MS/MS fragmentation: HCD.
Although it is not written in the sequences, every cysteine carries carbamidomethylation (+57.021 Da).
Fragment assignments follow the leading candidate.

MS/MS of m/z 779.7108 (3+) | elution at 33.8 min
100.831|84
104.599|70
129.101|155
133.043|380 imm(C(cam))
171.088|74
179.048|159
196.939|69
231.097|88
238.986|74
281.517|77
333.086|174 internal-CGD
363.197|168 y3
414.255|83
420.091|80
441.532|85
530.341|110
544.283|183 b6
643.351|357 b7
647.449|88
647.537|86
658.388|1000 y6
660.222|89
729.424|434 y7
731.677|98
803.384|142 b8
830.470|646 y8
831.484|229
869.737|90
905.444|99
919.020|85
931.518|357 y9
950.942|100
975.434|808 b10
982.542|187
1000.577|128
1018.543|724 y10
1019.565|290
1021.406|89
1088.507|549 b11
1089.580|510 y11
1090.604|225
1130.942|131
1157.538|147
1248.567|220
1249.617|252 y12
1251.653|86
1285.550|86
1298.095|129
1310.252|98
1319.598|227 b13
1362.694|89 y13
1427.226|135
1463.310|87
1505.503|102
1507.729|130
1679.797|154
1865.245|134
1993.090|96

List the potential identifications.
SSRGGVVCGDLCASTTAPVVSTR
Estimated confidence: 0.99
Other contenders: none

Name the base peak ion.
m/z 658.388: y6, the last 6 residues (PVVSTR), charge 1+.

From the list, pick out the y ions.
y3, y6, y7, y8, y9, y10, y11, y12 and y13.